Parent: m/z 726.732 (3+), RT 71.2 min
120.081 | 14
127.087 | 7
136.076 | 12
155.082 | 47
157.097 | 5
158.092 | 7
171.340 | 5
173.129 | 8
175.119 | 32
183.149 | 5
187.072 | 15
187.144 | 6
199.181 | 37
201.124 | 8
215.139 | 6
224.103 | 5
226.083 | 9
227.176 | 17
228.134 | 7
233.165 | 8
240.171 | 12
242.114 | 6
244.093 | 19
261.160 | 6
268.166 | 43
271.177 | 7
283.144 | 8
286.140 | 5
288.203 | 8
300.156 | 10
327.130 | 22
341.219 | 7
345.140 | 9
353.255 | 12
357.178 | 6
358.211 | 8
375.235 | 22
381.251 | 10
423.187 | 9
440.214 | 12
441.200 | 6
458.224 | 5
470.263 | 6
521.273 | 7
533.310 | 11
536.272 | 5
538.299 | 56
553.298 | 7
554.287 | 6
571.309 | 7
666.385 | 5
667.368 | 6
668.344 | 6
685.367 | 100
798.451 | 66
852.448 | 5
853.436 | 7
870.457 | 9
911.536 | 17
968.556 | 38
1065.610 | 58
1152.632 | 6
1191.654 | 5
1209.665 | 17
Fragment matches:
  175.119 y1
  288.203 y2
  375.235 y3
  538.299 y4
  685.367 y5
  798.451 y6
  911.536 y7
  968.556 y8
  1065.610 y9
  533.310 y9^2+
  1152.632 y10
  1209.665 y11
  227.176 b2
  341.219 b3
  470.263 b4
  571.309 b5
  870.457 b8
  158.092 y1-17
  271.177 y2-17
  358.211 y3-17
  521.273 y4-17
  668.344 y5-17
  1191.654 y11-18
  553.298 b5-18
  554.287 b5-17
  666.385 b6-18
  667.368 b6-17
  852.448 b8-18
  853.436 b8-17
  199.181 a2
  127.087 internal PG-28
  155.082 internal PG
  157.097 internal VG
  173.129 internal SL-28
  187.072 internal GE
  187.144 internal TL-28
  201.124 internal SL
  215.139 internal TL
  224.103 internal GSP-18
  226.083 internal NE-18
  228.134 internal LN
  233.165 internal LF-28
  242.114 internal GSP
  244.093 internal NE
  261.160 internal LF
  268.166 internal PGL
  286.140 internal GEV
  300.156 internal LGE
  327.130 internal NET-18
  345.140 internal NET
  357.178 internal LNE
  381.251 internal PGLL
  458.224 internal LNET
  120.081 immonium F
  136.076 immonium Y
First choice: LLNETLGEVGSPGLLFYSLR [99%]
Share of listed intensity explained: 92% | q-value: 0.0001 | Organism: Homo sapiens | Residues the ladder does not order: L6-E8

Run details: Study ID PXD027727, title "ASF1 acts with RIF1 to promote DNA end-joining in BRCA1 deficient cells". Sample from Homo sapiens. Conditions of this sample: strain: HEK293T; material: cells; genotype: overexpression of SFB-tagged ASF1B; treatment: bait: SFB-ASF1B; extract: tandem affinity purification. Proteins were cut into peptides with trypsin. Mass spectrometer Q Exactive HF, fragmentation HCD.